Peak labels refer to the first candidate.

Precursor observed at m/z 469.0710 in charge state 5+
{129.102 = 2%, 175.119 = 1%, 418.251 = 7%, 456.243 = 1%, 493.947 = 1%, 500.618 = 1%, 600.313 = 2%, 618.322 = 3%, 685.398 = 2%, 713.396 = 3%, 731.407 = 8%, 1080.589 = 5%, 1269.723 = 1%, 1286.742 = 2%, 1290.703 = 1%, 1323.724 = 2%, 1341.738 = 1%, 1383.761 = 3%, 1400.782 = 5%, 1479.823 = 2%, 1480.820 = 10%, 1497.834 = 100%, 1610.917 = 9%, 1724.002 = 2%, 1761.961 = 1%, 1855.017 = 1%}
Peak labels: 175.119 y1; 418.251 y3; 1286.742 y10; 1400.782 y11; 1497.834 y12; 1610.917 y13; 1724.002 y14; 618.322 b6; 731.407 b7; 1269.723 y10-NH3; 1383.761 y11-NH3; 1479.823 y12-H2O; 1480.820 y12-NH3; 600.313 b6-H2O; 713.396 b7-H2O; 456.243 internal PSGTL
Rank 1: KFPSGTLIPNGKRIIWDSRR
Assignment confidence: 90%
Theoretical neutral mass: 2340.3179 Da
Matched intensity: 90%
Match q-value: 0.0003
Protein match: Vascular endothelial growth factor receptor 1 (FLT1, A0AAA9SN20)
Species: Bos taurus
Order not fixed by the main ion series: K1-T6, G11-D17, S18-R19

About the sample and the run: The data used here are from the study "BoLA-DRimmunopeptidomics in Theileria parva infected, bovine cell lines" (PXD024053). Sample: Bos taurus. Digestion enzyme: none used.